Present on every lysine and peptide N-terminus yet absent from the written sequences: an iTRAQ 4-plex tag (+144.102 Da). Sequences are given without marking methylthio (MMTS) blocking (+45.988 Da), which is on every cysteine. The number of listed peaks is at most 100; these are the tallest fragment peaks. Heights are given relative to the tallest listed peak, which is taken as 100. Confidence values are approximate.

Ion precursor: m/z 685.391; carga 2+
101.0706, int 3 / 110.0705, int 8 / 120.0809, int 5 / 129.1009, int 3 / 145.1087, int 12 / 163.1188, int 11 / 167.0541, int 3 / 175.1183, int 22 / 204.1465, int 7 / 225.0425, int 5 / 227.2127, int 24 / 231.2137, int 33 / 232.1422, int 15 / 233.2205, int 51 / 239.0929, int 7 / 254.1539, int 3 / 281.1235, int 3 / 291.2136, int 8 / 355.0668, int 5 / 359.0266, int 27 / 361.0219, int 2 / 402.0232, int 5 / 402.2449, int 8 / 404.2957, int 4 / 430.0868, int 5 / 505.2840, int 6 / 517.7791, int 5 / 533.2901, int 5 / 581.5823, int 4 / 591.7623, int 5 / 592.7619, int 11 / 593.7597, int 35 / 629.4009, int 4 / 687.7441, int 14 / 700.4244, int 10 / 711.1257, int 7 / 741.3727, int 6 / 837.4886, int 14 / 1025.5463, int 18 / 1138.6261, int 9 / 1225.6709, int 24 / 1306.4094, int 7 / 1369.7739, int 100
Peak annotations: 110.0705 = immonium H | 145.1087 = whole tag | 175.1183 = y1 | 204.1465 = a1 | 232.1422 = b1 | 402.2449 = b3 | 533.2901 = b4 | 629.4009 = y5 | 700.4244 = y6 | 741.3727 = b6 | 837.4886 = y7 | 1025.5463 = y9 | 1138.6261 = y10 | 1369.7739 = precursor
Suggested sequence: SIGMHALLLDR
Certainty: high
Other candidates: n/a
Modifications: only the fixed ones
Theoretical neutral mass: 1368.7669 Da
Intensity explained: 42%
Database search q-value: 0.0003
Residues whose order the peaks leave open: L7-D10

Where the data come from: Species in the dataset: Triticum aestivum and Triticum turgidum subsp. durum. Conditions of this sample: material: wholemeal flour (grain); extract: total extractable protein (50% 1-propanol, Tris-HCl, DTT), tryptic peptides; itraq mix: control cultivar (114, 116) and ATI-silenced line (115, 117). The digestion used trypsin. Acquired on Q Exactive HF.